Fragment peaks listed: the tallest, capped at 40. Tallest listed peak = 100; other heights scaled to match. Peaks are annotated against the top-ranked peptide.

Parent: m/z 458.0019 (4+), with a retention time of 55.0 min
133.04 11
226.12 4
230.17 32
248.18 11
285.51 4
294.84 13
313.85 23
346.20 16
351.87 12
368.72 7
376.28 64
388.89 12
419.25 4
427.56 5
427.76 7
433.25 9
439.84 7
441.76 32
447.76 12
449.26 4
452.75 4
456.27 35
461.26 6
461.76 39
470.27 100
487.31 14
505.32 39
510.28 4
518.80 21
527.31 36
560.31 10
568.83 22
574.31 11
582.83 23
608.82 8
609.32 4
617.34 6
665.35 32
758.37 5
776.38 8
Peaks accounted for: y_1 (376.28), y_2 (505.32), y_3 (665.35), b_6 2+ (441.76), b_6 3+ (294.84), b_7 2+ (470.27), b_7 3+ (313.85), b_8 2+ (518.80), b_8 3+ (346.20), b_9 2+ (582.83), b_9 3+ (388.89), y_2-H2O (487.31), y_4-NH3 (776.38), b_5-NH3 2+ (368.72), b_6-NH3 2+ (433.25), b_7-H2O 2+ (461.26), b_7-NH3 2+ (461.76), b_8-NH3 2+ (510.28), b_9-NH3 2+ (574.31), int(PQ) (226.12), imm C(cam) (133.04), cleaved tag (230.17)
Proposed sequence: [+229.1629]-RRPGGEGPQC[+57.0215]EK[+229.1629] [99%]
Modified residues: a TMT 6/10/11-plex tag on the N-terminus, carbamidomethylation on C10 and a TMT 6/10/11-plex tag on K12
Molecular formula: C70[13C]8H131N23[15N]2O23S
Monoisotopic mass: 1827.9779 Da
Precursor error: +0.3 ppm
From protein: Histone PARylation factor 1 (HPF1, Q9NWY4)
Species: Homo sapiens
Precursor neutral mass: 1827.978 Da

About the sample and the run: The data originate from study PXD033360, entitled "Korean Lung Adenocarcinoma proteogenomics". This sample is of Homo sapiens origin. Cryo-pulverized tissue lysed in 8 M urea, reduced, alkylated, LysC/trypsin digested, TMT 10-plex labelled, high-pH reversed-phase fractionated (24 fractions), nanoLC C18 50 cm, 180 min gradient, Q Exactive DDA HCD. The sample: material: lung tissue; clinical group: never-smoker lung adenocarcinoma without EGFR or ALK alteration; extract: tryptic peptides, high-pH reversed-phase fraction, global proteome; fraction: 6. The proteins were cleaved with trypsin. Run on Q Exactive, fragmented with HCD.